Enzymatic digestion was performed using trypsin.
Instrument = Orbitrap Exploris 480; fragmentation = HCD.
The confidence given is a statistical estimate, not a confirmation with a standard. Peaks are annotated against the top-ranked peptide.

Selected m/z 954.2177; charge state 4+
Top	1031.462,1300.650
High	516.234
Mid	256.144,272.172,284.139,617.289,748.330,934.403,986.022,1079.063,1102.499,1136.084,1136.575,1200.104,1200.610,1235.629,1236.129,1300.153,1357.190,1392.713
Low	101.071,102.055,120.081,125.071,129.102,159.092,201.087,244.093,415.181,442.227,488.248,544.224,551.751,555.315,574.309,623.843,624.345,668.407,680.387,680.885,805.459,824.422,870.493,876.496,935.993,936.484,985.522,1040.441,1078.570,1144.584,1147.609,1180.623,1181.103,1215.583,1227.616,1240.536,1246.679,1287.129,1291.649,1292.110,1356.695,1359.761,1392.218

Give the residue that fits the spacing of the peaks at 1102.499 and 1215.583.
The separation is 113.084, consistent with leucine or isoleucine (L/I) at residue mass 113.084.

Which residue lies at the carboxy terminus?
Arginine (R)

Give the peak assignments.
272.172 y(2) +PR, 488.248 y(4) +SE, 617.289 y(5) +E, 748.330 y(6) +M, 934.403 y(7) +W, 1031.462 y(8) +P, 516.234 y(8)^2, 1102.499 y(9) +A, 551.751 y(9)^2, 1215.583 y(10) +L, 442.227 b(4), 555.315 b(5) +L, 668.407 b(6) +L, 805.459 b(7) +H, 876.496 b(8) +A, 1147.609 b(11) +GVD, 574.309 b(11)^2, 1246.679 b(12) +V, 623.843 b(12)^2, 1359.761 b(13) +I, 680.387 b(13)^2, 935.993 b(18)^2, 985.522 b(19)^2 +V, 1078.570 b(20)^2 +W, 1136.084 b(21)^2 +D, 1200.104 b(22)^2 +Q, 1235.629 b(23)^2 +A, 1300.153 b(24)^2 +E, 1356.695 b(25)^2 +L, 1392.218 b(26)^2 +A, 201.087 AE internal, 244.093 DQ internal, 256.144 PW-CO internal, 284.139 PW internal, 415.181 PWM internal, 544.224 PWME internal, 101.071 immonium Q, 102.055 immonium E, 159.092 immonium W, 624.345 b(12)^2 iso1, 680.885 b(13)^2 iso1, 986.022 b(19)^2 iso1, 1079.063 b(20)^2 iso1, 1200.610 b(22)^2 iso1, 1236.129 b(23)^2 iso1, 1300.650 b(24)^2 iso1, 1392.713 b(26)^2 iso1

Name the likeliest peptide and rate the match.
LAQELLHAGVDVITTGDHVWDQAELAPWMESEPR
Estimated probability: 99%

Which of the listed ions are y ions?
y2, y4, y5, y6, y7, y8, y9 and y10.

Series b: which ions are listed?
b4, b5, b6, b7, b8, b11, b12, b13, b18, b19, b20, b21, b22, b23, b24, b25 and b26.